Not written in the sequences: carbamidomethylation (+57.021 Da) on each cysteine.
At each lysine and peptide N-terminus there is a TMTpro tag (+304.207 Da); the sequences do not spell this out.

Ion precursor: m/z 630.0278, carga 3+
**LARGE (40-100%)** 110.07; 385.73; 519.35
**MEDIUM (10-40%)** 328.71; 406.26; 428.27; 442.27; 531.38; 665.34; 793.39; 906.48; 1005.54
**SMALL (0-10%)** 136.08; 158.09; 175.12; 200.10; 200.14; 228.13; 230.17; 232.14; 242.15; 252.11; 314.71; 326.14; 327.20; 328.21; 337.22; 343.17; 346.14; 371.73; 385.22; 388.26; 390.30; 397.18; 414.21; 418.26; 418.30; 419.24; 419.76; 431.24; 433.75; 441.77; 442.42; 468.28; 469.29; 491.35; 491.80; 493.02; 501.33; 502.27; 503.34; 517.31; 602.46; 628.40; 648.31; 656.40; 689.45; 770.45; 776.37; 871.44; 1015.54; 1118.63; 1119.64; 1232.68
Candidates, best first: {"TLHNLVIQYAAQGR": "99%"}
Molecular formula: C78[13C]7H139N23[15N]2O23
Theoretical neutral mass: 1887.0651 Da
Species: Homo sapiens
Precursor neutral mass: 1887.062 Da
Order not fixed by the main ion series: A11-Q12
Annotated peaks:
110.07,immonium H
136.08,immonium Y
158.09,y1-NH3
175.12,y1
200.10,internal AQ
200.14,internal NL-CO
228.13,internal NL
232.14,y2
242.15,internal IQ
252.11,internal HN
327.20,internal NLV
328.71,b3++
343.17,y3-NH3
385.73,b4++
406.26,b1
414.21,y4-NH3
431.24,y4
433.75,b5-NH3++
442.27,b5++
491.35,a2
491.80,b6++
501.33,b2-H2O
502.27,y5
519.35,b2
628.40,a3
648.31,y6-NH3
656.40,b3
665.34,y6
770.45,b4
776.37,y7-NH3
793.39,y7
906.48,y8
1005.54,y9
1118.63,y10
1232.68,y11

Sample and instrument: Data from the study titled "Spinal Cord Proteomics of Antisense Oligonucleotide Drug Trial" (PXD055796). Sample: Homo sapiens. Recorded for this sample: run type: fraction series; material: spinal cord tissue; extract: high-pH reversed-phase peptide fraction; fraction: 23. Proteolytic enzyme: trypsin. Fragment spectra were generated by HCD and measured on Orbitrap Astral.